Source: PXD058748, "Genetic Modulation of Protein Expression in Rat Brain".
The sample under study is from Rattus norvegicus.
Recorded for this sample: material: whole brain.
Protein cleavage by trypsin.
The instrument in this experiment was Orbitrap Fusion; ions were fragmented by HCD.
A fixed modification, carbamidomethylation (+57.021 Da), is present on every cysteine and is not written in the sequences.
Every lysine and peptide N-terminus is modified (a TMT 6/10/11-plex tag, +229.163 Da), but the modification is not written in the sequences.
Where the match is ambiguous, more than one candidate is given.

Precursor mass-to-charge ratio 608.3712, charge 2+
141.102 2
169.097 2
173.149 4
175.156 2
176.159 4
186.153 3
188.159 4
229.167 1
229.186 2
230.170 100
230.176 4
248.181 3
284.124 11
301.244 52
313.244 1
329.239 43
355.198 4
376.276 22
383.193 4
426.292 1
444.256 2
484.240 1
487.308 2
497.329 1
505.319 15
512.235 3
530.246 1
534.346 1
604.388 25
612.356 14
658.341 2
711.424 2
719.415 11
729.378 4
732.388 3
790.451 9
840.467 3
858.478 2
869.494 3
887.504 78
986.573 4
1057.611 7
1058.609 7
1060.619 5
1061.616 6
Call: VPADVEK (prob. 99%)
PTMs: only the fixed ones | Molecular formula: C49[13C]8H96N10[15N]2O16 | Theoretical neutral mass: 1214.7276 Da | Error: +0.2 ppm | Explained intensity: 84% | Bond coverage: 6 of 6 | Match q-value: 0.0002 | Protein's organism: Rattus norvegicus | Neutral mass: 1214.728 Da
Fragment assignments:
cleaved tag	230.170
y6+	887.504
a1+	301.244
b1+	329.239
y3+	604.388
y1+	376.276
y2+	505.319
b4+	612.356
internal-PAD	284.124
y4+	719.415
y5+	790.451
internal-PADV	383.193
internal-PADVE	512.235
y6-H2O+	869.494
b6+	840.467
b5+	711.424
internal-PA-CO	141.102
y6++	444.256
y2-H2O+	487.308
internal-PA	169.097
b3+	497.329
b2+	426.292